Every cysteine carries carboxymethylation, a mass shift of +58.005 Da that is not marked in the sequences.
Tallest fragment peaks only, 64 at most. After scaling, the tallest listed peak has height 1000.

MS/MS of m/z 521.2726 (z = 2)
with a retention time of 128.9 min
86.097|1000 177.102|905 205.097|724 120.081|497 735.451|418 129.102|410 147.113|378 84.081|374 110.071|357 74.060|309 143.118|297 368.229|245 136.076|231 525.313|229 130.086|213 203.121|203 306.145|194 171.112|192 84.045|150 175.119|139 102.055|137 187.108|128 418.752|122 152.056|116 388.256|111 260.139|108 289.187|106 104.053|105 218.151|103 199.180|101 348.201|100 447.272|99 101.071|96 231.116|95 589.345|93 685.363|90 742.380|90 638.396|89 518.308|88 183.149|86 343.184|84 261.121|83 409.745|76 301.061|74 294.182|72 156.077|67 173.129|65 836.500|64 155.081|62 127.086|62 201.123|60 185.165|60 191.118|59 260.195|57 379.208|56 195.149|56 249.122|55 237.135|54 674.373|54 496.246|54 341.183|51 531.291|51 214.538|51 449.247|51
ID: GLEGPGGLEGR
Estimated confidence: 0.99
Chemical formula: C43H72N14O16 | Matched intensity: 20% | Cleavages seen: 5 of 10 | Order not fixed by the main ion series: G1-L2, P5-G6, G7-G10
Marked peaks: 86.097 imm L/I, 143.118 a2, 171.112 b2, 84.045 imm E-H2O, 175.119 y1, 102.055 imm E, 685.363 y7, 742.380 y8, 343.184 y7^2, 531.291 y5

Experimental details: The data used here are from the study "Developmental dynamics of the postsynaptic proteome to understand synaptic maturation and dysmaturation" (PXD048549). Species listed for the study: Callithrix jacchus and Mus musculus. The sample: health: normal; time: adult; extract: postsynaptic density fraction. Digested with trypsin. Fragmentation: HCD; instrument: Q Exactive HF-X.